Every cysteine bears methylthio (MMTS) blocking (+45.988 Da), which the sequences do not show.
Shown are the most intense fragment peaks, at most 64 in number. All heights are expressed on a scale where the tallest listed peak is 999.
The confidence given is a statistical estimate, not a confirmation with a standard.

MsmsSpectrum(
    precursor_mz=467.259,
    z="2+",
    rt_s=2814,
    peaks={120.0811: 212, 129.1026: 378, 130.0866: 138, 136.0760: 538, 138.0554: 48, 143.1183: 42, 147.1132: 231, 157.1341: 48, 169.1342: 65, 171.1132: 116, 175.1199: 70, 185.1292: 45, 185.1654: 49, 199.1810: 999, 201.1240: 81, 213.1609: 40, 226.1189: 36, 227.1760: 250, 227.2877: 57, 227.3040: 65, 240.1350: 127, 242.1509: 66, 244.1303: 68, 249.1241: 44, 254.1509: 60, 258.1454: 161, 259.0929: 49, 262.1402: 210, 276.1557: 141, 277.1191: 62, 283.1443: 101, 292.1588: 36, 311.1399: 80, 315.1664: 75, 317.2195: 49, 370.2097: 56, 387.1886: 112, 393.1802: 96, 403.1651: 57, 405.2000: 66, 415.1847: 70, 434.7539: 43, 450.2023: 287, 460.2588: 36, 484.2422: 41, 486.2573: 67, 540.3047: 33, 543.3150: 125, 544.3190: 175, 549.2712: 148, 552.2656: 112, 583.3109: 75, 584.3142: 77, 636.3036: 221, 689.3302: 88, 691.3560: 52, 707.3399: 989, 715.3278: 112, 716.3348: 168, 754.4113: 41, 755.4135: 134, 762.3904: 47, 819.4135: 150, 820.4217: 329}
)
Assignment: IIASVGMDK
Certainty: confident, 99%
Close rivals: none in contention
PTMs: none; Monoisotopic mass: 932.5001 Da; Explained intensity: 56%; Order not shown by the fragments: none
Labelled peaks:
y1 147.1132
y2 262.1402
y3 393.1802
y4 450.2023
y5 549.2712
y6 636.3036
y7 707.3399
y8 820.4217
b2 227.1760
y1-18 129.1026
y1-17 130.0866
y2-18 244.1303
y7-18 689.3302
a2 199.1810
int IA-28 157.1341
int IA 185.1292
int ASV-18 240.1350
int ASV 258.1454
int ASVG 315.1664
int VGMD 403.1651

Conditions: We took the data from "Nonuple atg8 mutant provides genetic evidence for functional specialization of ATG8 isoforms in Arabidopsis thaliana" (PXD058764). Species: Arabidopsis thaliana. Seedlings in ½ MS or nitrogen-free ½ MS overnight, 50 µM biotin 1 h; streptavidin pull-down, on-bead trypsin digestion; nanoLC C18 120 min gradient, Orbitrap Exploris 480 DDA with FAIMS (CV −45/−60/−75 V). Conditions of this sample: strain: Col-0; material: seedlings, 7-day-old; extract: streptavidin pull-down of biotinylated proteins, on-bead trypsin digest. Digestion protease: trypsin. Fragmentation: HCD; instrument: Orbitrap Exploris 480.